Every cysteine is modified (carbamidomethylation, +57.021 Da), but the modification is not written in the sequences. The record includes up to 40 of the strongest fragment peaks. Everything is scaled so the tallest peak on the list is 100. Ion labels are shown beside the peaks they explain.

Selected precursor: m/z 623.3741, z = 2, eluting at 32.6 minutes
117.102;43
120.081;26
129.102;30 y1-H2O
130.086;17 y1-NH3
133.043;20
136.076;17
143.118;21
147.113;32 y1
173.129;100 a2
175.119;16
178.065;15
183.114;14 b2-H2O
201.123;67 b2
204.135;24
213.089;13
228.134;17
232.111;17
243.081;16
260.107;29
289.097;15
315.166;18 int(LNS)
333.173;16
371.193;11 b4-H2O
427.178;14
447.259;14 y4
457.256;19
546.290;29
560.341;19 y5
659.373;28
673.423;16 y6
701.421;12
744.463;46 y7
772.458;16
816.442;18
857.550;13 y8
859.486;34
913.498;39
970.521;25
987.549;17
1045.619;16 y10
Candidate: SLSTIAILNSVK
Assignment confidence: 99%
Alternative assignments: n/a
Modified residues: none | Molecular formula: C55H100N14O18 | Theoretical neutral mass: 1244.7340 Da | Mass error: -0.3 ppm | Intensity explained: 43% | Cleavages seen: 7 of 11 | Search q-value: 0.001 | Organism: Homo sapiens | Observed mass: 1244.734 Da | Order taken from the database: S1-L2, S3-T4, N9-V11

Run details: Organism of origin: Homo sapiens. Sample conditions: strain: U2OS; material: cells; genotype: TMEM55B wild type-GFP expression (adenovirus); extract: GFP pull-down, gel band, chymotrypsin digest. MS2 spectra: HCD, acquired on Orbitrap Fusion Lumos.